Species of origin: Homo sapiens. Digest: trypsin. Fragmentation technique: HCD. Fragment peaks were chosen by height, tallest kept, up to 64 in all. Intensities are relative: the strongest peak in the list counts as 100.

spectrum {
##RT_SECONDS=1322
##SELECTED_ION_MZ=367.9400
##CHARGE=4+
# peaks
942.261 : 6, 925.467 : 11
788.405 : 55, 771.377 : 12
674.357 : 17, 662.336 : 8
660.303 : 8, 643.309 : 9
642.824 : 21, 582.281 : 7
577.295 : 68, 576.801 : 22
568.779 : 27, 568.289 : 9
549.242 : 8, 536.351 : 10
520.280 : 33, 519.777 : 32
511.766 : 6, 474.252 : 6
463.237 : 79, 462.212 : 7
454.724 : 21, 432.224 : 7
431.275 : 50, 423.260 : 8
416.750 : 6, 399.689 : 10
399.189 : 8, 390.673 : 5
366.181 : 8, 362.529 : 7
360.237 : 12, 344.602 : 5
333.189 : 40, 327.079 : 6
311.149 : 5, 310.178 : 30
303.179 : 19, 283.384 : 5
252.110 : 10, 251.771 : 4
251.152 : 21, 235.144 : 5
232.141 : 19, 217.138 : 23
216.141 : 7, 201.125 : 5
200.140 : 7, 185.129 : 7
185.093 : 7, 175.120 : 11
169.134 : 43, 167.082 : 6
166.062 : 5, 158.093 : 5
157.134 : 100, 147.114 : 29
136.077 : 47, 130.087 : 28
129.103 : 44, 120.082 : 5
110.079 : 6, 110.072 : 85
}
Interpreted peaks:
a2	157.134
imm H	110.072
y8++	463.237
y10++	577.295
y7	788.405
y4	431.275
y1-H2O	129.103
y9++ isotope	520.280
y9++	519.777
y1	147.114
y1-NH3	130.087
y10-NH3++	568.779
y8-NH3++	454.724
internal LH	251.152
y6	674.357
y3	360.237
y7-NH3	771.377
y8	925.467
internal HN	252.110
y10-H2O++	568.289
internal N(+0.98)LH	366.181
b2	185.129
y4++	216.141
Best candidate: ALMN(+0.98)LHNNEAGRK (prob. 98%)
Calculated mass: 1467.7252 Da
Matched intensity: 62%
Source protein: Protein Wnt-4 (WNT4, P56705)
Location: 184-196
Species: Homo sapiens
Measured neutral mass: 1467.731 Da